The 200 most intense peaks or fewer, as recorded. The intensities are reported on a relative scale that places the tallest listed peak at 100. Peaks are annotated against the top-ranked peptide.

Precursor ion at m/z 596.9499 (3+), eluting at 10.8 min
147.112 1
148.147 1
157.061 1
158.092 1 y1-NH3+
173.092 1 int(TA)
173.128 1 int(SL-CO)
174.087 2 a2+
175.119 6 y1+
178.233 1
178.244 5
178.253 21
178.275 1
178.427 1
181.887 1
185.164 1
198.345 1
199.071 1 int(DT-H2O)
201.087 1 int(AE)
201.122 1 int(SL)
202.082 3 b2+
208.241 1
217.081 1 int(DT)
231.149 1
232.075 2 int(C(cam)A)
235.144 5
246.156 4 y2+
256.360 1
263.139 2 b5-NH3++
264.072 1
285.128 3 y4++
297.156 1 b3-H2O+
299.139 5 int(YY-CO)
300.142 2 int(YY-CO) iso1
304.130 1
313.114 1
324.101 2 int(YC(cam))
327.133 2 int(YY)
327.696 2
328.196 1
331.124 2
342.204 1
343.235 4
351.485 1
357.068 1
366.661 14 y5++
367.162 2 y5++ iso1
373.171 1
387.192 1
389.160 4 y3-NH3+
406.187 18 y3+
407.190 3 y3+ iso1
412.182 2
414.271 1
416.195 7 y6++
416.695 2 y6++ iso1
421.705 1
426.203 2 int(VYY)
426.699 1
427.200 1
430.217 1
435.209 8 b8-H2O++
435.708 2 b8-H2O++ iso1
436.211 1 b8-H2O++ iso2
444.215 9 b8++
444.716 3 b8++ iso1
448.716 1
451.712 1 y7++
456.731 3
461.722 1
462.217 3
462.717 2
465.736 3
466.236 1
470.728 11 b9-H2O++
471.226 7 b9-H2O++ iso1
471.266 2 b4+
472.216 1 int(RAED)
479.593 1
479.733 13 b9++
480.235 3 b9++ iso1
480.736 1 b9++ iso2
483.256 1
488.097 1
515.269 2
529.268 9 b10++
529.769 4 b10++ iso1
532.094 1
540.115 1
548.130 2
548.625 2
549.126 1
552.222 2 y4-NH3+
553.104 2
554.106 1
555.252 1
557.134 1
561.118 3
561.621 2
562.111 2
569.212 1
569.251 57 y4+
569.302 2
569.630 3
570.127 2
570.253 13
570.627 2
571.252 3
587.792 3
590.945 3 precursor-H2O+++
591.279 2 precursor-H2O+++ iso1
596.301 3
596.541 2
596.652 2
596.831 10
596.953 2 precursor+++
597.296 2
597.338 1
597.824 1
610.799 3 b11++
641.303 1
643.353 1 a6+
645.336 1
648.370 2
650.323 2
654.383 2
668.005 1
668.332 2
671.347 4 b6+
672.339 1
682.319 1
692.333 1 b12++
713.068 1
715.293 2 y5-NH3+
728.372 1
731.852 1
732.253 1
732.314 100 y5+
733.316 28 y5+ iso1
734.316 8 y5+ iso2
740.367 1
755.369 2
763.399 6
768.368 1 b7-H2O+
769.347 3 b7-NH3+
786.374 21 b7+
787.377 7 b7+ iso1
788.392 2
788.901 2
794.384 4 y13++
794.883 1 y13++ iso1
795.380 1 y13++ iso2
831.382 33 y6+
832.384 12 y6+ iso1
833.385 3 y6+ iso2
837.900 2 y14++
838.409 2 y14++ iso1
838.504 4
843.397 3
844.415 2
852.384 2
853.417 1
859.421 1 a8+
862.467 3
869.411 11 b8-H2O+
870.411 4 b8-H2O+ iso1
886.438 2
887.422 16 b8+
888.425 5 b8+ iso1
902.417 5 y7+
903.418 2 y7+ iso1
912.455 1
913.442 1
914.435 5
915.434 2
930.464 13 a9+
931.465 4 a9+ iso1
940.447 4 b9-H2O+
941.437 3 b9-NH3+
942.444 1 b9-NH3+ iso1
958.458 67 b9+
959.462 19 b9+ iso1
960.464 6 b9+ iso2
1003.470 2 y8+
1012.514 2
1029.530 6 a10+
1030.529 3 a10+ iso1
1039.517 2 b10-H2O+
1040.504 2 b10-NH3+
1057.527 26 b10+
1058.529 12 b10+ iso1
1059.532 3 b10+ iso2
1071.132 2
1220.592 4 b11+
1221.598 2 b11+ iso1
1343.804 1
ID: NSLRAEDTAVYYC(cam)AR
How sure: secure
Lower-ranked matches: none close
Mods: carbamidomethylation on C13; Precursor mass error: +1.0 ppm; Intensity explained: 76%; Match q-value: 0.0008; Precursor neutral mass: 1787.828 Da; Specificity: one end was not made by the enzyme

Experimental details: The origin of the sample is Homo sapiens. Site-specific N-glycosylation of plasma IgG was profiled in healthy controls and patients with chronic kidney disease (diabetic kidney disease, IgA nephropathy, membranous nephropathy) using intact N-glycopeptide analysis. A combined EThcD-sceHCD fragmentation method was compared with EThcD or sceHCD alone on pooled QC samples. Sample conditions: material: blood plasma IgG; clinical group: healthy control. Enzymatic digestion was performed using trypsin. The peptide ions were fragmented by HCD; the mass spectrometer was Orbitrap Fusion Lumos.